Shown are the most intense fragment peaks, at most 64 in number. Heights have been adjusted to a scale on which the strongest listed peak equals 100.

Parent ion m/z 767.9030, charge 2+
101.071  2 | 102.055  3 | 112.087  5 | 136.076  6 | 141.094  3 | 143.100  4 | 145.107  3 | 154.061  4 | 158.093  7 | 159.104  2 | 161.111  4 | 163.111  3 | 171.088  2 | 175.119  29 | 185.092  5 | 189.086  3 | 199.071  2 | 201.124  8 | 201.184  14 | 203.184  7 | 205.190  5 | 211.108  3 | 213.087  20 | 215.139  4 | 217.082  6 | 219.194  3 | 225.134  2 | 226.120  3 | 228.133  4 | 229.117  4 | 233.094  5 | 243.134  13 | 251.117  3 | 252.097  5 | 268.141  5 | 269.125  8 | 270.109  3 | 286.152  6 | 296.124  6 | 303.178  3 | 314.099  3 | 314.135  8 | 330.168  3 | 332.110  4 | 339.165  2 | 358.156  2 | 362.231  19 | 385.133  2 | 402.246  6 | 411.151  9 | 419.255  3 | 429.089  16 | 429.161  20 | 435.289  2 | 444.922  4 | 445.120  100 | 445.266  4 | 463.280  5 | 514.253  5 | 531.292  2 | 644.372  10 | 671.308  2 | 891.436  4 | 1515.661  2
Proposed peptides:
1. [+304.2054]-GTPDTDLEVQR	0.99
Precursor error: -1.8 ppm; Bonds covered: 7 of 10; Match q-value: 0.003; Precursor neutral mass: 1533.791 Da; Residues whose order the peaks leave open: P3-D6
Interpreted peaks: 175.12: y(1) | 303.18: y(2) | 402.25: y(3) | 531.29: y(4) | 644.37: y(5) | 362.23: b(1) | 463.28: b(2) | 891.44: b(6) | 158.09: y(1)-NH3 | 286.15: y(2)-NH3 | 445.27: b(2)-H2O | 435.29: a(2) | 296.12: int. TPD-H2O | 314.10: int. DTD-H2O | 314.14: int. TPD | 330.17: int. TDL | 332.11: int. DTD | 358.16: int. DLE | 429.16: int. PDTD | 101.07: immonium Q | 102.06: immonium E | 112.09: immonium R-NH3

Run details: The sample was obtained from Rattus rattus. Recorded for this sample: material: INS-1E insulinoma cells; strain: INS-1E. The protein sample was treated with trypsin for digestion. MS2 spectra: HCD, acquired on LTQ Orbitrap Velos.